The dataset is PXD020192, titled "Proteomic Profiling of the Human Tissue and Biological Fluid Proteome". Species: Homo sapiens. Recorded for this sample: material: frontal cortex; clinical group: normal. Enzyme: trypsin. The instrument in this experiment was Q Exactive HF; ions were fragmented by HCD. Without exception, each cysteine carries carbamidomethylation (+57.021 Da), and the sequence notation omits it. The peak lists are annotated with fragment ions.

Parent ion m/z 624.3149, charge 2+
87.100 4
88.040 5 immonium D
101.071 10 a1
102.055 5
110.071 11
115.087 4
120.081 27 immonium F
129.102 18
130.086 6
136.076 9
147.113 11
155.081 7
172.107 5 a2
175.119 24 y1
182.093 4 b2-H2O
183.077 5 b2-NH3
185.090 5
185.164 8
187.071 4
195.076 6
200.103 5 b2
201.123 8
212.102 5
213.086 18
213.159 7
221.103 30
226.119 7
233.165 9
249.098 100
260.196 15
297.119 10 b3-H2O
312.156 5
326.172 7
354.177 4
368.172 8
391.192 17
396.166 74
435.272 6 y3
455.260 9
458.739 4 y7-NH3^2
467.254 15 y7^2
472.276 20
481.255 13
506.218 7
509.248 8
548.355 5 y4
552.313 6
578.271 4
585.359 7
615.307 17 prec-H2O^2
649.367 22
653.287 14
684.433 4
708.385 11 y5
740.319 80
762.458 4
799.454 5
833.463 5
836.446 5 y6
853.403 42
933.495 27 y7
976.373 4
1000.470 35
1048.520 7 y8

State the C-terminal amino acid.
R, arginine.

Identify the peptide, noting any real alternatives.
QADPQCLFLR
Confidence: 99%

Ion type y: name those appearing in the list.
y1, y3, y4, y5, y6, y7 and y8.